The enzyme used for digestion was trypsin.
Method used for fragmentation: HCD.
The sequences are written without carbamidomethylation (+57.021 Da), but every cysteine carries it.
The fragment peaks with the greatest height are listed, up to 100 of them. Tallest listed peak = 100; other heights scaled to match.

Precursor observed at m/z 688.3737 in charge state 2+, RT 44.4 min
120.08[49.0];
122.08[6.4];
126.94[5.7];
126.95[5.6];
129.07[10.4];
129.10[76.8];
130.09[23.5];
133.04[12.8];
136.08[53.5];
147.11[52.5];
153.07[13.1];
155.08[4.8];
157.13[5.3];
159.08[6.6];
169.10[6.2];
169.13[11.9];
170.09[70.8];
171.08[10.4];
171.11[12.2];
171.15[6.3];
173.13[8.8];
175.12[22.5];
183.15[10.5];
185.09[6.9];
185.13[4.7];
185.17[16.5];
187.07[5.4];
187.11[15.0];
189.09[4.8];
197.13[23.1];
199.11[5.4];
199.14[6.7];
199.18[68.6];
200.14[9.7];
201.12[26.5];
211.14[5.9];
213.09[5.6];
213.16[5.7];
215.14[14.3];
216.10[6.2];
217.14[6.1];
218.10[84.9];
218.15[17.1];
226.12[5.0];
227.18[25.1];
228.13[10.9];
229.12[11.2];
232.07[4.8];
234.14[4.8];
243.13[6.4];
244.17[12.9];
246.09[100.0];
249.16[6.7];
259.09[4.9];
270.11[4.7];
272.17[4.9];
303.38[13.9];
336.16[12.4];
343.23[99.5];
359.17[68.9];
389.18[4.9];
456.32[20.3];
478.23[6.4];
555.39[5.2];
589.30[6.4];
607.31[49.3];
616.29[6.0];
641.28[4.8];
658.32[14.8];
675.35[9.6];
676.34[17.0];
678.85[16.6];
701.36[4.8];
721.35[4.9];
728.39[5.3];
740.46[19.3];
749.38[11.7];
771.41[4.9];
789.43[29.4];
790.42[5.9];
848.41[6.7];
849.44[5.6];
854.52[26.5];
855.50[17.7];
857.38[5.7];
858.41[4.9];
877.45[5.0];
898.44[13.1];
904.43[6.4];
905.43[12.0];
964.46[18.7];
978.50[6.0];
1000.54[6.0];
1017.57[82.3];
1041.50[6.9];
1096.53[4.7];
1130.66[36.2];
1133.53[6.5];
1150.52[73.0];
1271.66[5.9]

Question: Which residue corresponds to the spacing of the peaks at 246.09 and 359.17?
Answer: The gap is 113.08, which matches leucine or isoleucine (L/I), residue mass 113.08.

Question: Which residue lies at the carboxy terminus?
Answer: Lysine (K)

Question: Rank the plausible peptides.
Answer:
1. NMIYNGQVIPVK (99%)

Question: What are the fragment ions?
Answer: 147.11 y1 | 343.23 y3 | 456.32 y4 | 555.39 y5 | 740.46 y7 | 854.52 y8 | 1017.57 y9 | 1130.66 y10 | 246.09 b2 | 359.17 b3 | 129.10 y1-H2O | 130.09 y1-NH3 | 1000.54 y9-NH3 | 218.10 a2 | 136.08 Imm-Y

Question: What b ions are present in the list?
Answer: b2 and b3.